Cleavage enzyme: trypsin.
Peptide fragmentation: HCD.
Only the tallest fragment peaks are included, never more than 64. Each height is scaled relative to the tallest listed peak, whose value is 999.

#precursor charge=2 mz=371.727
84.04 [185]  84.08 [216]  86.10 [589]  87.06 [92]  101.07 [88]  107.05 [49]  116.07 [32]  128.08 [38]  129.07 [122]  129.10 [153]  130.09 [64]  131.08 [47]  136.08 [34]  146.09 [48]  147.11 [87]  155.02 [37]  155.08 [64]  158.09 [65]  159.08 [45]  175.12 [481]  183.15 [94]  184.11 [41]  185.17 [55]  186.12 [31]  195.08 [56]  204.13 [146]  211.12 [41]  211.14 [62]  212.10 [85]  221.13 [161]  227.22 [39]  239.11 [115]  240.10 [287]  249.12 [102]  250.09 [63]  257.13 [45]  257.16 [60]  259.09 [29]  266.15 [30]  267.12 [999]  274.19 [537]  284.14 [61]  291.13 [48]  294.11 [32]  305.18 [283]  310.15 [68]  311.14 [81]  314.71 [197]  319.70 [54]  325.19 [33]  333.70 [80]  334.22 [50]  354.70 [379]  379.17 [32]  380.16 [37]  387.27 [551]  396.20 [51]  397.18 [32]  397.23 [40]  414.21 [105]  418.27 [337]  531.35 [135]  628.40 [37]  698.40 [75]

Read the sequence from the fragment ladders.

Precursor m/z 371.727, charge 2+, neutral mass 741.439 Da.

y series, read from the C-terminus, beginning at water plus a proton (19.018):
y1 147.11: +128.09 = K
y2 204.13: +57.02 = G
y3 305.18: +101.05 = T
y4 418.27: +113.09 = L/I
y5 531.35: +113.08 = L/I
y6 628.40: +97.05 = P
Beyond the last y ion, up to the whole peptide (MH+): 114.05 = N

From a start of one proton (1.007), the b ions read from the N-terminal end:
b2 212.10: +211.09 = possibly N + P (order not shown)
b3 325.19: +113.09 = L/I

Peptide matched to the spectrum: NPLITGK, computed mass 741.438 Da. Telling L from I takes more than these masses.

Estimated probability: 99%
Labelled peaks: 86.10 imm. L/I; 418.27 y4; 305.18 y3; 84.08 imm. K-NH3; 314.71 y6^2+; 129.10 y1-H2O; 204.13 y2; 531.35 y5; 87.06 a1; 147.11 y1; 212.10 b2; 130.09 y1-NH3; 195.08 b2-NH3; 184.11 a2; 628.40 y6; 325.19 b3; 186.12 y2-H2O